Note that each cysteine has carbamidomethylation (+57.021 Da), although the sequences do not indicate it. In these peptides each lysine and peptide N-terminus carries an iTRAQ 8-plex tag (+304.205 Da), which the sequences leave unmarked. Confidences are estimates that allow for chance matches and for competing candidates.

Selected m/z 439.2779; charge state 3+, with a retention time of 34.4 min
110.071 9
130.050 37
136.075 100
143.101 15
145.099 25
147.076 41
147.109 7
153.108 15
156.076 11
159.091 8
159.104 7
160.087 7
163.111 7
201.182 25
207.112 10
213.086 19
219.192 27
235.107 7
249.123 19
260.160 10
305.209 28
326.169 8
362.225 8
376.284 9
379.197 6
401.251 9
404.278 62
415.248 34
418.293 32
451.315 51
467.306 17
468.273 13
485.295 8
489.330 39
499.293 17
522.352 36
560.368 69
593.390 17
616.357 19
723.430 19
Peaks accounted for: 451.32 [y1], 522.35 [y2], 593.39 [y3], 418.29 [b1], 489.33 [b2], 560.37 [b3], 723.43 [b4], 207.11 [internal AY-CO], 235.11 [internal AY], 136.08 [immonium Y], 305.21 [whole tag]
Best hit: LAAYAAK (confidence 99%)
Formula: C47[13C]14H102N14[15N]2O15
Monoisotopic mass: 1314.8121 Da
Mass error: -0.2 ppm
Intensity explained: 45%
Cleavages seen: 6 of 6
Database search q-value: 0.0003
Species: Penaeus vannamei

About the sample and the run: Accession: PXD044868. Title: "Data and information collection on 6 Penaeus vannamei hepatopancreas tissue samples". The sample was prepared from Penaeus vannamei. Experimental condition: material: hepatopancreas; treatment: white spot syndrome virus infection; time: 12 h post infection. Enzymatic digestion was performed using trypsin. The instrument used was Q Exactive HF.